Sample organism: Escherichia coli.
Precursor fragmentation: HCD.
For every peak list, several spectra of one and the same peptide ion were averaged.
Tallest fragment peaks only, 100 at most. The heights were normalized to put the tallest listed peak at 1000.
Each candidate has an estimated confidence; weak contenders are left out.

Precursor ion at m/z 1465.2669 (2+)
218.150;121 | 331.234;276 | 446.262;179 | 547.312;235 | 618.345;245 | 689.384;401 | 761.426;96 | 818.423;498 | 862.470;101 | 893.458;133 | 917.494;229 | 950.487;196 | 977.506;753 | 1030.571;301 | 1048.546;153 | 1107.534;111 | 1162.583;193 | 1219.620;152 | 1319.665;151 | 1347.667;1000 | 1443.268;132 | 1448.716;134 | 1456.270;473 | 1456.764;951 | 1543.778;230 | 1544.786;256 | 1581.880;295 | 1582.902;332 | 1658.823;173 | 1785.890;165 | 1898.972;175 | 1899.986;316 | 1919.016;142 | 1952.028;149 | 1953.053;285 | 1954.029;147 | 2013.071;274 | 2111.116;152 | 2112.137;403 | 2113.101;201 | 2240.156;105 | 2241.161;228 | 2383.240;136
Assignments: {"y2 +AK": 218.150, "y3 +I": 331.234, "y4 +D": 446.262, "y5 +T": 547.312, "y6 +A": 618.345, "y7 +A": 689.384, "y8 +E": 818.423, "y9 +V": 917.494, "y10 +L": 1030.571, "y15": 1582.902, "y19": 1953.053, "b6": 761.426, "b7 +T": 862.470, "b8 +D": 977.506, "b9 +A": 1048.546, "b10 +N": 1162.583, "b11 +G": 1219.620, "b12 +Q": 1347.667, "b14 +PV": 1543.778, "b15 +N(+0.98)": 1658.823, "b17 +QI": 1899.986, "b17++": 950.487, "b18 +L": 2013.071, "b19 +V": 2112.137, "b20 +E": 2241.161, "b22 +AA": 2383.240, "a12": 1319.665, "precursor-H2O++": 1456.270, "precursor-NH3++": 1456.764, "b14 isotope": 1544.786, "y19 isotope": 1954.029}
First choice: RLVTYQTDANGQPVN(+0.98)QILVEAATDIAK
Conf.: almost certain, 99%
Formula: C127H209N35O44
Explained intensity: 83%
Source protein: Succinate--CoA ligase [ADP-forming] subunit beta (sucC, P0A836)
Protein positions: 80-106